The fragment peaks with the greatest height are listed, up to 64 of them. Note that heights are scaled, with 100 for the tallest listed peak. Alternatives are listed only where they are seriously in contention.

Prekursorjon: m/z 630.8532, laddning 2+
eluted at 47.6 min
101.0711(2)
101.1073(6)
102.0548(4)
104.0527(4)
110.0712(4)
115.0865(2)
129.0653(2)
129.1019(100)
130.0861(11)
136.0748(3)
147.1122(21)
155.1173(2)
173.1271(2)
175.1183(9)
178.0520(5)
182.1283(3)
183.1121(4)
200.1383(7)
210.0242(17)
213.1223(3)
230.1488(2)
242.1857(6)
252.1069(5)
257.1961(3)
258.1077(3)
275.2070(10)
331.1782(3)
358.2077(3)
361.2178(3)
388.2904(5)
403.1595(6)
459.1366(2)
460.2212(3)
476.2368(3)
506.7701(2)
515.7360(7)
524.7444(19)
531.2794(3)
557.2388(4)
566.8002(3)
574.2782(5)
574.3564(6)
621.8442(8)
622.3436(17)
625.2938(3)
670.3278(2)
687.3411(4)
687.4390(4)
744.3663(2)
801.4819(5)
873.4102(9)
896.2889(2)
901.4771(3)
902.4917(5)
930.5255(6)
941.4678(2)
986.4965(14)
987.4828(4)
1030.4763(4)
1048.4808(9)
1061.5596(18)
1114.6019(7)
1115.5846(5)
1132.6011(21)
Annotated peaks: 147.11 is y1, 275.21 is y2, 388.29 is y3, 574.36 is y5, 687.44 is y6, 801.48 is y7, 930.53 is y8, 1061.56 is y9, 531.28 is y9 2+, 1132.60 is y10, 566.80 is y10 2+, 200.14 is b2, 331.18 is b3, 460.22 is b4, 687.34 is b6, 744.37 is b7, 873.41 is b8, 986.50 is b9, 1114.60 is b10, 129.10 is y1-H2O, 130.09 is y1-NH3, 257.20 is y2-H2O, 1115.58 is y10-NH3, 182.13 is b2-H2O, 183.11 is b2-NH3, 557.24 is b5-NH3, 670.33 is b6-NH3, 101.11 is a1, 621.84 is precursor-H2O 2+, 622.34 is precursor-NH3 2+, 242.19 is internal-LK, 102.05 is immonium E, 104.05 is immonium M
ID: KAMENIGELKK
Estimated confidence: 99%
Modifications: none
Backbone bonds with an ion: 10 of 10
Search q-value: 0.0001
Precursor neutral mass: 1259.692 Da
Order not shown by the fragments: none

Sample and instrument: Organisms in this study: Homo sapiens and Mus musculus. The digesting enzyme was trypsin. The experiment used Q Exactive as its mass spectrometer.